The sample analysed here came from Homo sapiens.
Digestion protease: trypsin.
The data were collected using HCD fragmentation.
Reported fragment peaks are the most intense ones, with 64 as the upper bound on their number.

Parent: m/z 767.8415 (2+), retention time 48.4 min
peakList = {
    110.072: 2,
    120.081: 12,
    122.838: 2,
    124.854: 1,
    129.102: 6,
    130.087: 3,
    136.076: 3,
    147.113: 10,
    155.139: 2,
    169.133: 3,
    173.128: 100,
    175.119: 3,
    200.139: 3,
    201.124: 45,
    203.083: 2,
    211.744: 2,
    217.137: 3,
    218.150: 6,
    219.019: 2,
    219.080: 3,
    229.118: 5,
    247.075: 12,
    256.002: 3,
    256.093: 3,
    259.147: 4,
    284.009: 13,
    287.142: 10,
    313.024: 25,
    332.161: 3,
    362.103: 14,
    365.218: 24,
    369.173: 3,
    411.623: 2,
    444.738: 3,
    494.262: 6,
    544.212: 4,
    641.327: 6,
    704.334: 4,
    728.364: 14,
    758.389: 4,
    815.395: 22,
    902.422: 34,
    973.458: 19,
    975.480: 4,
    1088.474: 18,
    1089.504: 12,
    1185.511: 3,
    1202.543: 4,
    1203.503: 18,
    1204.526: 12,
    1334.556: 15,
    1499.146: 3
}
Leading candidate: SLMDN(deam)ASSSFEFAK
P(correct): 0.99
Modified residues: deamidation on N5
Monoisotopic mass: 1533.6657 Da
Precursor mass error: +1.8 ppm
Cleavages seen: 12 of 13
Species: Homo sapiens
Measured neutral mass: 1533.668 Da
Peak annotations:
173.128 a2
201.124 b2
902.422 y8
365.218 y3
815.395 y7
973.458 y9
1088.474 y10
1203.503 y11
1334.556 y12
362.103 int(MDN(deam))
728.364 y6
247.075 int(MD)
120.081 F immonium
147.113 y1
494.262 y4
129.102 y1-H2O
641.327 y5
218.150 y2
544.212 b5-H2O
1185.511 y11-H2O
200.139 y2-H2O
219.080 int(MD-CO)
130.087 y1-NH3
332.161 b3